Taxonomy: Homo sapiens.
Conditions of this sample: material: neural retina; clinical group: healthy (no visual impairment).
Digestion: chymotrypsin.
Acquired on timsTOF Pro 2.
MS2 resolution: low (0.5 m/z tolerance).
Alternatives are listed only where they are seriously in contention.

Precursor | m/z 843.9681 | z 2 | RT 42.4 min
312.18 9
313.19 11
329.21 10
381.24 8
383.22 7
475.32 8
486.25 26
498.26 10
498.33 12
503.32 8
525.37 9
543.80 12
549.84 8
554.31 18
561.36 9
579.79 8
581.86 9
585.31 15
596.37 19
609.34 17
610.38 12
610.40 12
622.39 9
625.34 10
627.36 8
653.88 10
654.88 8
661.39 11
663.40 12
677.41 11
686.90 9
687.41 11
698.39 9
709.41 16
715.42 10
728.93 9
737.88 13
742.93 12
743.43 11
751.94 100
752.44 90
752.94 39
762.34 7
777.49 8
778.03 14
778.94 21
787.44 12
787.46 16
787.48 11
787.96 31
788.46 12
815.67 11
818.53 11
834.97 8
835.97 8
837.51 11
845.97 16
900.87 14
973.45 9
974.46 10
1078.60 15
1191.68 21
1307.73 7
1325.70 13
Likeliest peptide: [+42.0106]-AAPVDLELKKAFTEL (99%)
Modifications: acetylation on the N-terminus
Formula: C78H127N17O24
Monoisotopic mass: 1685.9240 Da
Mass error: -1.4 ppm
Bonds covered: 7 of 14
Protein: Prefoldin subunit 1 (PFDN1, O60925)
Residues: 2-16
Species: Homo sapiens
Peak identities: b4 (381.24), y8++ (475.32), y10++ (596.37), b6 (609.34), y11++ (653.88), y13++ (751.94), y14++ (787.46), prec-H2O++ (834.97), y9 (1078.60), y10 (1191.68), b12-H2O (1307.73), b12 (1325.70)